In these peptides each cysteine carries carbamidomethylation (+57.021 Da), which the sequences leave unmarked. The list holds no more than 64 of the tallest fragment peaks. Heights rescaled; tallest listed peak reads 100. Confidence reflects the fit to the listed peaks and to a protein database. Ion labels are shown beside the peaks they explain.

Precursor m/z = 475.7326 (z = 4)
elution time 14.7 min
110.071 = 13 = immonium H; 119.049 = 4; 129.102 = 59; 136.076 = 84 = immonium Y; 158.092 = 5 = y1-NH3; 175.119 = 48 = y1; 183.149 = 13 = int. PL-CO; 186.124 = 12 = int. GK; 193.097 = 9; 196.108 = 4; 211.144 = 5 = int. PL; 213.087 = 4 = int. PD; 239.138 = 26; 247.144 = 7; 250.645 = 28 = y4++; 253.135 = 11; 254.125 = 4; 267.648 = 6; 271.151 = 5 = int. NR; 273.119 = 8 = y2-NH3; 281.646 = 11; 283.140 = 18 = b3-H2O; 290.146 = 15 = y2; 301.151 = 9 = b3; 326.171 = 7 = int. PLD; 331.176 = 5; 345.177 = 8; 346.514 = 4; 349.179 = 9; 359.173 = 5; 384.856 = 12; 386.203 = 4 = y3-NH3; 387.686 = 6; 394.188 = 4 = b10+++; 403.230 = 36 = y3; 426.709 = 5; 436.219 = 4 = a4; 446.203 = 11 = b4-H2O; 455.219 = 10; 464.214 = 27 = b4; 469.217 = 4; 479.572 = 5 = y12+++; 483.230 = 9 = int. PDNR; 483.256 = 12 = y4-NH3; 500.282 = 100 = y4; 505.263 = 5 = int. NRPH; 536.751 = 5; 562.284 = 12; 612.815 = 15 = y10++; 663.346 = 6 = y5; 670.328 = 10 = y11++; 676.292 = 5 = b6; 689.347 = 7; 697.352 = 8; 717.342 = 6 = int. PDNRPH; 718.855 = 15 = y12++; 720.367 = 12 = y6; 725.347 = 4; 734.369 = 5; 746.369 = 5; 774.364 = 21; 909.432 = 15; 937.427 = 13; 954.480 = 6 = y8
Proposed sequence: DGKYPDNRPHGYPLDR
Conf.: very strong
Mods: none | Calculated monoisotopic mass: 1898.9024 Da | Share of listed intensity explained: 65% | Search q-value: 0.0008 | Cleavage: one end was not made by the enzyme | Order taken from the database: D1-K3, N7-R8, P9-H10

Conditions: Sample source (organism): Scylla paramamosain. Proteins were subjected to digestion with trypsin. Spectra from Orbitrap Fusion Lumos, fragmentation method HCD.